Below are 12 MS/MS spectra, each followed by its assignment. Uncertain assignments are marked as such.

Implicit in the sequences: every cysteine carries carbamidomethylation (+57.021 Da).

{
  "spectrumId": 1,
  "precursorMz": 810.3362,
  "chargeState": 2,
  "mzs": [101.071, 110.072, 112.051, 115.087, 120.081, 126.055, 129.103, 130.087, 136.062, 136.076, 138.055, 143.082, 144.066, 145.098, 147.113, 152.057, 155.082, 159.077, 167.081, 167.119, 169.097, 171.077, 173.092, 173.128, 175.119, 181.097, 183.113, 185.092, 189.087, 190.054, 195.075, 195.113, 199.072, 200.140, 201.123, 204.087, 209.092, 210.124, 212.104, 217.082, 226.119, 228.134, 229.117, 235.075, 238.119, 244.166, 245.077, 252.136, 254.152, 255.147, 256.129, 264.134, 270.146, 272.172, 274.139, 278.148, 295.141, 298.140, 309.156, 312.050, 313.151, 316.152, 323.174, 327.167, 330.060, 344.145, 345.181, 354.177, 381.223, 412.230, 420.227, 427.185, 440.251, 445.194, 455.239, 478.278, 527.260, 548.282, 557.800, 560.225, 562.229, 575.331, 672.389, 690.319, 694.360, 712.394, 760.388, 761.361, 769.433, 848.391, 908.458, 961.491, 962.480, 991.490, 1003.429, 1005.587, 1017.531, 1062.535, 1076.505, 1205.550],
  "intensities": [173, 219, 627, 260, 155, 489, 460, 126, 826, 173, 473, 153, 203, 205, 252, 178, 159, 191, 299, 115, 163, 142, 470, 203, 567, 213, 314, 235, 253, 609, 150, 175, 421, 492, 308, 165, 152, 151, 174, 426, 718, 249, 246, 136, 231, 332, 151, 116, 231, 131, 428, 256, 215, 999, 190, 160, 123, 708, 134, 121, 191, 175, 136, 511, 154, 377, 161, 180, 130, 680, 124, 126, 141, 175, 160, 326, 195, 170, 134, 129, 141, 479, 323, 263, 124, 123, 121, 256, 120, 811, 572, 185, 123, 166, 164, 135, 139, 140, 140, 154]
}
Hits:
#1 DTVEDISAYDAS(+79.97)PR as its M+1 isotope, 95%
Protein: CUE domain-containing protein (NCU11427, A7UXH9); Protein positions: 345-358
Annotated peaks: y1 at 175.119 | y2 at 272.172 | b2 at 217.082 | b3 at 316.152 | b4 at 445.194 | b5 at 560.225 | y2-NH3 at 255.147 | y4-H3PO4 at 412.230 | y5-H3PO4 at 527.260 | y6-H3PO4 at 690.319 | y7-H3PO4 at 761.361 | y8-H3PO4 at 848.391 | y10-H3PO4 at 1076.505 | y11-H3PO4 at 1205.550 | b2-H2O at 199.072 | b3-H2O at 298.140 | b4-H2O at 427.185 | a2 at 189.087 | internal VED at 344.145 | imm(Y) at 136.076

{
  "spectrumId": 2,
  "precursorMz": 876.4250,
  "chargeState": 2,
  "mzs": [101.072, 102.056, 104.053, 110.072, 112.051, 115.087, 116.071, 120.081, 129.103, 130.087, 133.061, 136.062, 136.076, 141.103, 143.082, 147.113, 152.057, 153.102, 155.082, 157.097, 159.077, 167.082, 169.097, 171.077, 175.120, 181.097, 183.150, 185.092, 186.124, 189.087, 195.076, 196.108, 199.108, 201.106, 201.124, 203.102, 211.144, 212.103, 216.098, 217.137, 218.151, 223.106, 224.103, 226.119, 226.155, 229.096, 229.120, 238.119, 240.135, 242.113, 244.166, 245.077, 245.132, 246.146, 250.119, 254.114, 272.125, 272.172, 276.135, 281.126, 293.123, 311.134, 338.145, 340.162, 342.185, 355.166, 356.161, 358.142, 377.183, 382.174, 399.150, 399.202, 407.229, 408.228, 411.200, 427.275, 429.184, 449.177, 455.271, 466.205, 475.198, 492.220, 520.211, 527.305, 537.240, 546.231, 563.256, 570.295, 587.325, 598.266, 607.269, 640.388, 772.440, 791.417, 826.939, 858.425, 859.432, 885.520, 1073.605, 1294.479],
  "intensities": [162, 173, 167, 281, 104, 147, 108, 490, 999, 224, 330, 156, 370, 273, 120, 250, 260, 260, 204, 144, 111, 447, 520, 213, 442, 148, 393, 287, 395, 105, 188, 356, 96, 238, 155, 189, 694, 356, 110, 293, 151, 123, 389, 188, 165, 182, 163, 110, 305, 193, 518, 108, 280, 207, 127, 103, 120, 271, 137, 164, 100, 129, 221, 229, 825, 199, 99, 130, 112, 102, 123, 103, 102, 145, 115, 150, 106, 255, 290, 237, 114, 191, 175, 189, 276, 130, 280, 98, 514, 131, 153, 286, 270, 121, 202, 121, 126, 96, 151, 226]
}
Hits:
#1 TS(+79.97)PNQASTIGKPLMIN, 80%
#2 T(+79.97)SPNQASTIGKPLMIN, 5%
These differ only in where the modification sits.
Protein: phenylalanine--tRNA ligase (NCU08888, Q1K6A2); Protein positions: 373-388
Annotated peaks under the best match: y1 at 133.061 | y2 at 246.146 | y3 at 377.183 | y5 at 587.325 | y7 at 772.440 | y8 at 885.520 | y10 at 1073.605 | y2-NH3 at 229.120 | y5-NH3 at 570.295 | b2-H3PO4 at 171.077 | b4-H3PO4 at 382.174 | imm(Q) at 101.072 | imm(M) at 104.053

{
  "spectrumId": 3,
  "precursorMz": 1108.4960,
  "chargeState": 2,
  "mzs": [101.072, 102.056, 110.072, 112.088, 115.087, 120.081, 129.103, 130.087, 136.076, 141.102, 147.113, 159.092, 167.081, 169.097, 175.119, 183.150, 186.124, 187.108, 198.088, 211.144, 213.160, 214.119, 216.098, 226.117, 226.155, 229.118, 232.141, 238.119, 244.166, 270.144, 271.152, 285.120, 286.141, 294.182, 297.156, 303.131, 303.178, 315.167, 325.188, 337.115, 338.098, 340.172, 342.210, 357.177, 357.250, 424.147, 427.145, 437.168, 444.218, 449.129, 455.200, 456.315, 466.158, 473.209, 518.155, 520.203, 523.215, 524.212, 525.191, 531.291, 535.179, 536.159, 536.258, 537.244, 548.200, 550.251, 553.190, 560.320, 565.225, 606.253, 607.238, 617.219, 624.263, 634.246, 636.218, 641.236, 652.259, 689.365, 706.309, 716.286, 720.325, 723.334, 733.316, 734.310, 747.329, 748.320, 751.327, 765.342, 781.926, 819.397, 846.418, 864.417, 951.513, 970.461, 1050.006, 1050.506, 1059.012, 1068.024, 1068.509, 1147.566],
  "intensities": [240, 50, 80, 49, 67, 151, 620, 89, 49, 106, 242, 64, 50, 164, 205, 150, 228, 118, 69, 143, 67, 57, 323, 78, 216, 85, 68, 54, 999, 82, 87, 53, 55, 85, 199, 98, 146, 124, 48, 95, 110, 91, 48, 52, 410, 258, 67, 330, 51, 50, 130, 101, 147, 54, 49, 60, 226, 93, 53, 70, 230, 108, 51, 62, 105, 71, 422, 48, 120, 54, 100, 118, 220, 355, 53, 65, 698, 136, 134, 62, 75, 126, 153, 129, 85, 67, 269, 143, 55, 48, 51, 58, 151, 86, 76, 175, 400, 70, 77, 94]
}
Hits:
#1 RNS(+79.97)DTSVLDLTEDEKEQR as its M+1 isotope, 55%
#2 RNSDT(+79.97)SVLDLTEDEKEQR as its M+1 isotope, 10%
These differ only in where the modification sits.
Annotated peaks under the best match: y1 at 175.119 | y2 at 303.178 | y4 at 560.320 | y5 at 689.365 | y9 at 1147.566 | b2 at 271.152 | b12 2+ at 706.309 | b3-H3PO4 at 340.172 | b4-H3PO4 at 455.200 | b4-NH3 at 536.159 | b5-H2O at 636.218 | b9-H3PO4 at 970.461 | precursor-H3PO4 2+ at 1059.012 | imm(Q) at 101.072 | imm(E) at 102.056 | imm(R-NH3) at 112.088

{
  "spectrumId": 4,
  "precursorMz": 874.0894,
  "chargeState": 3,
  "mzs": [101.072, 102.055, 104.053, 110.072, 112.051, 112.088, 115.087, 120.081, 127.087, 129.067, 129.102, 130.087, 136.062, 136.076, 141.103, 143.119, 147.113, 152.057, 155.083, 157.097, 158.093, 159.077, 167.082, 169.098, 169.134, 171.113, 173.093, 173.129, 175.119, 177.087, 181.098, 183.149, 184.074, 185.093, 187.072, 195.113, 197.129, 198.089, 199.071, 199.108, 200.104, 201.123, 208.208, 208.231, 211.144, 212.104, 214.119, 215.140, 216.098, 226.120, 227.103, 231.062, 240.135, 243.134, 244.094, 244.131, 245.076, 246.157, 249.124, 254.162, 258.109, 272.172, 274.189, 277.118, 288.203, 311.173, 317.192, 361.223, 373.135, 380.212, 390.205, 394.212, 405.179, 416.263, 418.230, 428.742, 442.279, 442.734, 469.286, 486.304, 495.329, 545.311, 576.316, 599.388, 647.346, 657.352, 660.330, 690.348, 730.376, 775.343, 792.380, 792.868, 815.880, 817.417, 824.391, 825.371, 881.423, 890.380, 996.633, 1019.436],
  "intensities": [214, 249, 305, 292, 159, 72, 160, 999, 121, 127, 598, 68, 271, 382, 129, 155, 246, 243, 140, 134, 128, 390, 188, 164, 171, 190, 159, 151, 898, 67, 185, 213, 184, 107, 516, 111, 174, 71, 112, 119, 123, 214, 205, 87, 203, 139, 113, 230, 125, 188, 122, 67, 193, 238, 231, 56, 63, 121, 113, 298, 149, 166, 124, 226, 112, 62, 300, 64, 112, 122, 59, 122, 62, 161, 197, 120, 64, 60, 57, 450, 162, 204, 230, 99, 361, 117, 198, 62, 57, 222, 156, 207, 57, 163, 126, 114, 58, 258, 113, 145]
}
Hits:
#1 KLIGT(+79.97)PPPPLLEDDGNSM(+15.99)AGSASVR as its M+2 isotope, 90%
#2 KLIGT(+79.97)PPPPLLEDDGN(+0.98)SM(+15.99)AGSASVR as its M+1 isotope, 5%
A deamidated peptide is hard to tell from a heavier isotope of the unmodified one.
Protein: VPS9 domain-containing protein (NCU06435, U9W2R8); Protein positions: 503-527
Annotated peaks under the best match: y1 at 175.119 | y2 at 274.189 | y3 at 361.223 | y6 at 576.316 | y7 at 647.346 | y9 at 881.423 | b6 at 690.348 | b7 2+ at 394.212 | b8 2+ at 442.734 | y1-NH3 at 158.093 | y9-CH4SO at 817.417 | b3-H2O 2+ at 169.134 | b5-H3PO4 at 495.329 | b9-H3PO4 2+ at 442.279 | b10-H3PO4 at 996.633 | imm(E) at 102.055 | imm(M) at 104.053 | imm(R-NH3) at 112.088

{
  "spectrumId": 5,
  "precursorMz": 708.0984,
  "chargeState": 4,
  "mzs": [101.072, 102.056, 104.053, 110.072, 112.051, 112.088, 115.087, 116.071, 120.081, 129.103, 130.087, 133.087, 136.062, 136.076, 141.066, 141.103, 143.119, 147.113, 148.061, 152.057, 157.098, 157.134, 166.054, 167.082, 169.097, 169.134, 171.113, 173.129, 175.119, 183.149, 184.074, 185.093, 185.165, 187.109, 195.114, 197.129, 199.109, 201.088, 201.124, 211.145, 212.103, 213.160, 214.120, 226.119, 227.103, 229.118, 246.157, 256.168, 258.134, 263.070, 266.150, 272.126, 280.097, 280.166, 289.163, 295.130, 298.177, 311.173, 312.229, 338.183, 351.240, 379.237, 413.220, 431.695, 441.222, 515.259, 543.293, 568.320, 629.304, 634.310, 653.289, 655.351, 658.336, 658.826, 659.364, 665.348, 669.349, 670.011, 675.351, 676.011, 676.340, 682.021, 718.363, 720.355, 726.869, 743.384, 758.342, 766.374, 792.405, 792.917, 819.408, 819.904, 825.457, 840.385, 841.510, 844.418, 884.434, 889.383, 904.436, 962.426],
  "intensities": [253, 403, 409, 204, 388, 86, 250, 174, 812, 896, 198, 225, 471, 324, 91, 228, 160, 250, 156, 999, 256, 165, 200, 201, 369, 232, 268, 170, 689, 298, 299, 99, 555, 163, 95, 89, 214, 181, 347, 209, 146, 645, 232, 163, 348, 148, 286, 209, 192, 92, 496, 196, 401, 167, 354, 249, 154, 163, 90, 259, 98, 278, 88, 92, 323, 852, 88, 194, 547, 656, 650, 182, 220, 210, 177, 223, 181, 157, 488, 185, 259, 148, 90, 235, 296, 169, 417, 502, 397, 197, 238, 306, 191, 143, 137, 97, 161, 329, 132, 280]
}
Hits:
#1 VLVANSGPVNVST(+79.97)PEPPALM(+15.99)ENPENR as its M+2 isotope, 55%
#2 VLVANSGPVNVS(+79.97)TPEPPALM(+15.99)ENPENR as its M+2 isotope, 15%
These differ only in where the modification sits.
Annotated peaks under the best match: y1 at 175.119 | y2 at 289.163 | y4 at 515.259 | y4 2+ at 258.134 | y5 at 629.304 | y6 at 758.342 | y15 2+ at 889.383 | b2 at 213.160 | b3 at 312.229 | y15-H3PO4 2+ at 840.385 | a2 at 185.165 | imm(E) at 102.056 | imm(M) at 104.053 | imm(R-NH3) at 112.088

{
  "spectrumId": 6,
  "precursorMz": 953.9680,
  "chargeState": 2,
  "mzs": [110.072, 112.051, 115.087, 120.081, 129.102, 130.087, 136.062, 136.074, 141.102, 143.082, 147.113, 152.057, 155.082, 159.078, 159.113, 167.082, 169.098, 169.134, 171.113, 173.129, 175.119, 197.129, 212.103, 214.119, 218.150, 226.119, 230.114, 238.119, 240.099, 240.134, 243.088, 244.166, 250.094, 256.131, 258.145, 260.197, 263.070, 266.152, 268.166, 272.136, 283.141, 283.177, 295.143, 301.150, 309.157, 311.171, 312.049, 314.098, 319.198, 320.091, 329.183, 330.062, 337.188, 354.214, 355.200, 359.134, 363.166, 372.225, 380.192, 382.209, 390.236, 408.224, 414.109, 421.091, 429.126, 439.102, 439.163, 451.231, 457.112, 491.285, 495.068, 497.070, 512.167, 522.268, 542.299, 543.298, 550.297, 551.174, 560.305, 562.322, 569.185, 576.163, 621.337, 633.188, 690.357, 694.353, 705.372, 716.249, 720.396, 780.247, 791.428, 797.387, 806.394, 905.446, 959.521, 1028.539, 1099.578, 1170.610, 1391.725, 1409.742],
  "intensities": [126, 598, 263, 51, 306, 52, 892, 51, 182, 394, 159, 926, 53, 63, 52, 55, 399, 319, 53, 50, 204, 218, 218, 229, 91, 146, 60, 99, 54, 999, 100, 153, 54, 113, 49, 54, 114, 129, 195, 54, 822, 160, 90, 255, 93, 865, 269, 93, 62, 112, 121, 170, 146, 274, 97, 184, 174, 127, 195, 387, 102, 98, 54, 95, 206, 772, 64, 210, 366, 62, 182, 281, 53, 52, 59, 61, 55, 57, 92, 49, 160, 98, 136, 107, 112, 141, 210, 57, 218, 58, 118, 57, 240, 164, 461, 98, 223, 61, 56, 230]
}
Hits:
#1 AAASVPAAAAS(+79.97)PAAGTATATAK, 99%
Protein: VanZ domain-containing protein (NCU02277, Q7S591); Protein positions: 164-185
Annotated peaks: y1 at 147.113 | y2 at 218.150 | y3 at 319.198 | y4 at 390.236 | y5 at 491.285 | y6 at 562.322 | y8 at 720.396 | y9 at 791.428 | y11 at 959.521 | b2 at 143.082 | b3 at 214.119 | b4 at 301.150 | y1-H2O at 129.102 | y1-NH3 at 130.087 | y4-H2O at 372.225 | y12-H3PO4 at 1028.539 | y13-H3PO4 at 1099.578 | y14-H3PO4 at 1170.610 | y17-H3PO4 at 1409.742 | y17-H3PO4 2+ at 705.372 | b4-H2O at 283.141 | b5-H2O at 382.209 | b7-H2O at 550.297 | b8-H2O at 621.337 | a2 at 115.087 | internal AAS-H2O at 212.103 | internal AAS at 230.114 | internal PAA at 240.134 | internal ASV at 258.145 | internal VPA at 268.166 | internal PAAA at 311.171 | internal AASV at 329.183 | internal ASVP at 355.200

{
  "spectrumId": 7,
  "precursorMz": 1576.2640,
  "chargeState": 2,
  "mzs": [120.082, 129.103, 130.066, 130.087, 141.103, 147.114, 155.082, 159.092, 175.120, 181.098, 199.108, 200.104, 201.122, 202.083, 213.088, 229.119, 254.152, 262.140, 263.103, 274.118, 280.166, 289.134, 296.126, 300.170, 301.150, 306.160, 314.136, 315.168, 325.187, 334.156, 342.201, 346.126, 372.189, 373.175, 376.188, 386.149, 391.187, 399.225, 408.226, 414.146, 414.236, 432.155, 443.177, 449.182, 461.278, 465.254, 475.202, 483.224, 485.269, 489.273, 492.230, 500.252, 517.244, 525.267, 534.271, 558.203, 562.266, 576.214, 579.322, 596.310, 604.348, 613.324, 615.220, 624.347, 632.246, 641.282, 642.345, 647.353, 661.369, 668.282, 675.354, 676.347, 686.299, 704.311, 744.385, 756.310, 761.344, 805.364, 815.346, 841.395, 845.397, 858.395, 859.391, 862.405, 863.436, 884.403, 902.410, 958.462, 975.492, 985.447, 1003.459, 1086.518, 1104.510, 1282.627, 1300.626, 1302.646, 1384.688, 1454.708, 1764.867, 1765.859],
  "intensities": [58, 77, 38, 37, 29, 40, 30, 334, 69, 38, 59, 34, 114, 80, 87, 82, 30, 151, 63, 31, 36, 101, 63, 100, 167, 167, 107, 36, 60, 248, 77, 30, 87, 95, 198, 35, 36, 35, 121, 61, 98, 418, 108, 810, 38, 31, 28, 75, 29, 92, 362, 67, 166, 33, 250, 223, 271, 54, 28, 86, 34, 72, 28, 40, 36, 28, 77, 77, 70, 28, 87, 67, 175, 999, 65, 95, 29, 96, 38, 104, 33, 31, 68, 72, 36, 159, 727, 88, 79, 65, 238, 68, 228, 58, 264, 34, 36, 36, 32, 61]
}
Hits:
#1 WFDIISNVAGALGPGVAT(+79.97)PVTTPTPDTEDK as its M+2 isotope, 99%
Protein: PH domain-containing protein (NCU03886, Q7RZE1); Protein positions: 406-435
Annotated peaks: y1 at 147.114 | y2 at 262.140 | y3 at 391.187 | y4 at 492.230 | y6 at 704.311 | y7 at 805.364 | y8 at 902.410 | y9 at 1003.459 | y10 at 1104.510 | y12 at 1300.626 | b2 at 334.156 | b3 at 449.182 | b4 at 562.266 | b5 at 675.354 | b8 at 975.492 | y1-H2O at 129.103 | y1-NH3 at 130.087 | y3-H2O at 373.175 | y4-NH3 at 475.202 | y6-H2O at 686.299 | y8-H2O at 884.403 | y9-H2O at 985.447 | y12-H2O at 1282.627 | y14-H3PO4 at 1454.708 | y18-H3PO4 at 1764.867 | b7-NH3 at 859.391 | b8-NH3 at 958.462 | b10-NH3 at 1086.518 | a2 at 306.160 | a4 at 534.271 | a5 at 647.353 | internal GP at 155.082 | internal TP-H2O at 181.098 | internal TP at 199.108 | internal AGA at 200.104 | internal IS at 201.122 | internal SN at 202.083 | internal PD at 213.088 | internal DI at 229.119 | internal PGV at 254.152 | internal FD at 263.103 | internal TPD-H2O at 296.126 | internal SNV at 301.150 | internal TPD at 314.136 | internal ISN at 315.168 | internal LGPG at 325.187 | internal DII at 342.201 | internal DTE at 346.126 | internal SNVA at 372.189 | internal FDI at 376.188 | internal PVTT at 399.225 | internal ISNV at 414.236 | internal PDTE at 443.177 | internal FDII at 489.273 | internal PDTED at 558.203 | internal PTPDTE at 641.282 | imm(F) at 120.082 | imm(W) at 159.092 | y18-H3PO4 13C at 1765.859

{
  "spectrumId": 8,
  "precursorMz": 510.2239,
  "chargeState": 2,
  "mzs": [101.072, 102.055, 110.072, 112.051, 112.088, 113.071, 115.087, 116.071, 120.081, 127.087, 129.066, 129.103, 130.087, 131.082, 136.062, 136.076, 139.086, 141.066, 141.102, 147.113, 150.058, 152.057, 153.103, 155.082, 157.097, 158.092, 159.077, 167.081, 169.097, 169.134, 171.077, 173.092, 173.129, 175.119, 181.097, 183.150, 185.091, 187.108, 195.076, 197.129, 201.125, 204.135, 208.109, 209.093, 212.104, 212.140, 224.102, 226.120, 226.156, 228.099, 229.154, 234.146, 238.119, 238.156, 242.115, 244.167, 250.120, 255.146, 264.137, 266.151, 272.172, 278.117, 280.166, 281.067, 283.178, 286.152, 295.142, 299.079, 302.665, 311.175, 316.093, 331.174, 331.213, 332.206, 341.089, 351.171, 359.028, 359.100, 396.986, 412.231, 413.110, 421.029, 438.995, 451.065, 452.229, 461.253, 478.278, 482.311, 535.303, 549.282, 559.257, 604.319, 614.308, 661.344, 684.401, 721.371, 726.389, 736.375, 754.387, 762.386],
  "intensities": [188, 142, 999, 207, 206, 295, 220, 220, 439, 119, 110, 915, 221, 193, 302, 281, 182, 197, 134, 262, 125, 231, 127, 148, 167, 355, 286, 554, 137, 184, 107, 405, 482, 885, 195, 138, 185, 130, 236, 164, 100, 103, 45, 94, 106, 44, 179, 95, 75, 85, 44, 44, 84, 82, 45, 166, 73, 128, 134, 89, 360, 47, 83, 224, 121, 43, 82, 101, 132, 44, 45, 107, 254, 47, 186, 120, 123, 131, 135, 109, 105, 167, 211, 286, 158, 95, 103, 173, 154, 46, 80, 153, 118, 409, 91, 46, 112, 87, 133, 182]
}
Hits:
#1 ASTGS(+79.97)GFGVR as its M+1 isotope, 90%
Protein: Eisosome protein 1 (NCU03647, Q7RVV5); Protein positions: 1007-1016
Annotated peaks: y1 at 175.119 | y3 at 331.213 | y4 at 478.278 | y5 at 535.303 | b2 at 159.077 | y1-NH3 at 158.092 | y4-NH3 at 461.253 | y6-H3PO4 at 604.319 | y6-H3PO4 2+ at 302.665 | y7-H3PO4 at 661.344 | y7-H3PO4 2+ at 331.174 | y8-H3PO4 at 762.386 | b2-H2O at 141.066 | b3-H2O at 242.115 | a2 at 131.082 | internal STGS(+79.97) at 413.110 | imm(R-NH3) at 112.088 | imm(F) at 120.081

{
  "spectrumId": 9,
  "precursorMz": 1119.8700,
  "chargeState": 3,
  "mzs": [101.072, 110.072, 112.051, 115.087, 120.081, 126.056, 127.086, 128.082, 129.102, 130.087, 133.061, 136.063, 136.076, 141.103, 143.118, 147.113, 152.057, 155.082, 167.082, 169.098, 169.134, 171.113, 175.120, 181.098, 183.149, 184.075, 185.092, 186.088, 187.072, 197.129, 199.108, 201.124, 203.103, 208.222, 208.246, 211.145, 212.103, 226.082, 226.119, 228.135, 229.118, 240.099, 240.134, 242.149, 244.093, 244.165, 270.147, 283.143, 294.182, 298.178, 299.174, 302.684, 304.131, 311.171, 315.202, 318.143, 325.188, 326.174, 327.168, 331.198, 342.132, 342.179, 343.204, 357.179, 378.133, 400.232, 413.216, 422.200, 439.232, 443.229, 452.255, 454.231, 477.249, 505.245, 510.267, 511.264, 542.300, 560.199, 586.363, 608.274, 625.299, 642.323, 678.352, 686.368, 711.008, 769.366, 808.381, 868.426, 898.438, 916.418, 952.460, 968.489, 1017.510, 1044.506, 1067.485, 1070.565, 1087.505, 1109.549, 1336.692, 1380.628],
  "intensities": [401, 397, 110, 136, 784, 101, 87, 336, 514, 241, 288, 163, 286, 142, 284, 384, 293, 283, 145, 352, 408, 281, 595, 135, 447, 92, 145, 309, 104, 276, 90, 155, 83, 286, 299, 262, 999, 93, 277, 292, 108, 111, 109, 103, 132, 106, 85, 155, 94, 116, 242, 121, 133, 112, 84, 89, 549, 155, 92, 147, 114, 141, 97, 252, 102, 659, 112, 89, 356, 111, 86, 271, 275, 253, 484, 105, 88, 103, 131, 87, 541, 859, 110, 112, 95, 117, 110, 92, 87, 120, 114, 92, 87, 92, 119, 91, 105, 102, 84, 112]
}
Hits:
#1 GPVAGHMS(+79.97)QFTSPNLAPIQQGLQCQLDPQR as its M+2 isotope, 20%
#2 LASAQATSSAARASMNTSNSNAPTYNESQASLR, 20%
Different peptides fit this precursor.
Annotated peaks under the best match: y1 at 175.120 | y3 at 400.232 | b2 at 155.082 | b4 at 325.188 | a2 at 127.086 | imm(Q) at 101.072 | imm(H) at 110.072 | imm(F) at 120.081

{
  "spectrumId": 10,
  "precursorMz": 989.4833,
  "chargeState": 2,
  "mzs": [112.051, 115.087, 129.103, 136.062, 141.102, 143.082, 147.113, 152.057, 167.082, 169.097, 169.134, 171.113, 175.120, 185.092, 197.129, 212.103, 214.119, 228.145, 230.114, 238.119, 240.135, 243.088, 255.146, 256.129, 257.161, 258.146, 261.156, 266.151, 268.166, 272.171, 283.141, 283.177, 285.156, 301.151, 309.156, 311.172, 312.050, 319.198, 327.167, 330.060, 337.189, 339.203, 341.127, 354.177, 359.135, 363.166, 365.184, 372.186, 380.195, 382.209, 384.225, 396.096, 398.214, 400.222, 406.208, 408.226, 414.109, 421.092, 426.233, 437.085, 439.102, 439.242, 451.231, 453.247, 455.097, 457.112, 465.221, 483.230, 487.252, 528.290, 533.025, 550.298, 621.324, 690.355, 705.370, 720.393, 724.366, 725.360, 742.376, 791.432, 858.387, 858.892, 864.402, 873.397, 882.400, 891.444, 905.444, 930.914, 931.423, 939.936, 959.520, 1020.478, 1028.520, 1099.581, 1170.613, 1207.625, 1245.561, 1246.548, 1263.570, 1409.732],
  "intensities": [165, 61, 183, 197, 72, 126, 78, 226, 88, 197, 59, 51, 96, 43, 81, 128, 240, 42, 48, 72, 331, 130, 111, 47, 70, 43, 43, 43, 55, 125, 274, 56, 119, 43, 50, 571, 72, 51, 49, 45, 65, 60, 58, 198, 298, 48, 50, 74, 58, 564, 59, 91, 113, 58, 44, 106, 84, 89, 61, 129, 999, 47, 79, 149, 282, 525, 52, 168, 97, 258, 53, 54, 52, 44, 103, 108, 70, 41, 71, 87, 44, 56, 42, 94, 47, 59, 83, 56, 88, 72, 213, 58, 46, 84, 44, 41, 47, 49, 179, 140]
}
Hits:
#1 AAAASVPAAAAS(+79.97)PAAGTATATAK, 99%
Protein: VanZ domain-containing protein (NCU02277, Q7S591); Protein positions: 163-185
Annotated peaks: y1 at 147.113 | y3 at 319.198 | y8 at 720.393 | y9 at 791.432 | y11 at 959.520 | b2 at 143.082 | b3 at 214.119 | b4 at 285.156 | b5 at 372.186 | y1-H2O at 129.103 | y13-H3PO4 at 1099.581 | y14-H3PO4 at 1170.613 | y17-H3PO4 at 1409.732 | y17-H3PO4 2+ at 705.370 | b5-H2O at 354.177 | b6-H2O at 453.247 | b7-H2O at 550.298 | a2 at 115.087 | a4 at 257.161

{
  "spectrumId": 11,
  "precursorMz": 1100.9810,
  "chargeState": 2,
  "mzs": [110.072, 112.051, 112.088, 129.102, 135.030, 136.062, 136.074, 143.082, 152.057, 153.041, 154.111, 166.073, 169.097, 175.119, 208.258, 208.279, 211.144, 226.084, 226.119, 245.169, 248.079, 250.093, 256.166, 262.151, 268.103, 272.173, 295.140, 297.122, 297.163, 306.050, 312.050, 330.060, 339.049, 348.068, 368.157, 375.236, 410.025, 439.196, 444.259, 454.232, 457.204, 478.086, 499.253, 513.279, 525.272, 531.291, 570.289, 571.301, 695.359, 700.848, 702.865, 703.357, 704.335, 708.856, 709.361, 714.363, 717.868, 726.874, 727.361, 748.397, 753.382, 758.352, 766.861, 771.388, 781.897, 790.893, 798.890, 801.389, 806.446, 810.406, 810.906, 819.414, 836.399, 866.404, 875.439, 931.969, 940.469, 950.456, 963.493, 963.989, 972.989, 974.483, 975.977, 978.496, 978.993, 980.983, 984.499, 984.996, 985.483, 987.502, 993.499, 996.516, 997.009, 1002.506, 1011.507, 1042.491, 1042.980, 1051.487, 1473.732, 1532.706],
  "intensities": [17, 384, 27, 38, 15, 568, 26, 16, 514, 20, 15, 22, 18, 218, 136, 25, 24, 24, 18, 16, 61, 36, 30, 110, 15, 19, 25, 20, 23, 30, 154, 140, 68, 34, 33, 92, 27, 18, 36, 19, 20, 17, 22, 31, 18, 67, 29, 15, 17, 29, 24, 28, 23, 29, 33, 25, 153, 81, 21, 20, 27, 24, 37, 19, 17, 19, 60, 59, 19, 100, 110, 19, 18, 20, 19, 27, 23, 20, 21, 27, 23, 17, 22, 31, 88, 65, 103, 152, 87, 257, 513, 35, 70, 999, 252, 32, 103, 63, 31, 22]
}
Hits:
#1 AALEGGAPGSSHVRNS(+79.97)SS(+79.97)LSR as its M+1 isotope, 25%
#2 AALEGGAPGS(+79.97)SHVRNSSS(+79.97)LSR as its M+1 isotope, 20%
#3 AALEGGAPGSS(+79.97)HVRNSSS(+79.97)LSR as its M+1 isotope, 15%
#4 AALEGGAPGSSHVRNS(+79.97)S(+79.97)SLSR as its M+1 isotope, 5%
These differ only in where the modification sits.
Annotated peaks under the best match: y1 at 175.119 | y2 at 262.151 | y3 at 375.236 | b2 at 143.082 | b3 at 256.166 | b6 at 499.253 | b7 at 570.289 | y4-H3PO4 at 444.259 | y5-H3PO4 at 531.291 | y14-H3PO4 at 1532.706 | y14-H3PO4 2+ at 766.861 | b16-H3PO4 at 1473.732 | precursor-H3PO4 2+ at 1051.487 | imm(H) at 110.072 | imm(R-NH3) at 112.088

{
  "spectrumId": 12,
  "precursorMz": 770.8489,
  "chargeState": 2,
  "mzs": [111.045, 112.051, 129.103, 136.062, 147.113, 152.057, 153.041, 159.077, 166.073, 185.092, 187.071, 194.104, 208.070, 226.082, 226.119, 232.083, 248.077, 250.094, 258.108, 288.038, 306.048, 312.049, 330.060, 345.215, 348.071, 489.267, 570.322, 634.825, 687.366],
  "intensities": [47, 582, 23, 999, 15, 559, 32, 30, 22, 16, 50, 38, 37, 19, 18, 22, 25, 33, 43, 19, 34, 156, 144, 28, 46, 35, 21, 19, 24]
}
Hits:
#1 SSSPTAAAT(+79.97)PTPSASK, 50%
#2 SSS(+79.97)PTAAATPTPSASK, 15%
These differ only in where the modification sits.
Annotated peaks under the best match: y1 at 147.113 | y5 at 489.267 | y7 at 687.366 | y1-H2O at 129.103 | y14-H3PO4 2+ at 634.825

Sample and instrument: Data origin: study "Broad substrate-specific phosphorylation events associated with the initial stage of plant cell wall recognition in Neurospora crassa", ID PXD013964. This one is from Neurospora crassa. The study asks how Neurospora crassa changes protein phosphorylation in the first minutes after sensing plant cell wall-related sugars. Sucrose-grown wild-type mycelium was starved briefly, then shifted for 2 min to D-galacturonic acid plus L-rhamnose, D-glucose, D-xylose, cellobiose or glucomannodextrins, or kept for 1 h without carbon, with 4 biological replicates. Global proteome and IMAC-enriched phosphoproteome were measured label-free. Digest: trypsin. Which instrument? Q Exactive.